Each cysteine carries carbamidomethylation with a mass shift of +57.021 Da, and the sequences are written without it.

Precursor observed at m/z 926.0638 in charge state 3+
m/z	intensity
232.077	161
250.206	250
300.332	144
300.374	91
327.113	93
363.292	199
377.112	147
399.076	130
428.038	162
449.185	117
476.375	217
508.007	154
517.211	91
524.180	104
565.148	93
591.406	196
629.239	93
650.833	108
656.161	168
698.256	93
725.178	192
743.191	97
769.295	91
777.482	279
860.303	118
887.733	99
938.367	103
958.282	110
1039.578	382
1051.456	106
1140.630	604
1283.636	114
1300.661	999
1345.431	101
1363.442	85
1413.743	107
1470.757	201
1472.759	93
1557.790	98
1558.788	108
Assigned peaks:
232.077: b_2
250.206: y_2
363.292: y_3
377.112: internal CTD
399.076: b_3
449.185: internal DFW
476.375: y_4
524.180: internal CTDF
591.406: y_5
650.833: y_10++
656.161: b_5
725.178: b_6-H2O
743.191: b_6
777.482: y_6
860.303: b_8-H3PO4
958.282: b_8
1039.578: y_8
1140.630: y_9
1283.636: y_10-NH3
1300.661: y_10
1345.431: b_13-H2O
1363.442: b_13
1413.743: y_11
1470.757: y_12
1557.790: y_13
1558.788: y_13 isotope
Proposed peptide: ACS(ph)PCSSQSSSSGICTDFWDLLVK(+4)
ID confidence: very strong, 98%
Alternative assignments: nothing close
PTMs: phosphorylation on S3 and a SILAC label on K24; Explained intensity: 78%; Cleavages seen: 16 of 23; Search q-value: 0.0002; Protein's organism: Homo sapiens

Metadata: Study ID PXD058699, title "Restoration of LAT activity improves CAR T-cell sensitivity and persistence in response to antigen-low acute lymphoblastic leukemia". Species of origin: Homo sapiens. Protease for the digest: trypsin. The fragmentation method was HCD, and the measurements were made on Q Exactive HF-X.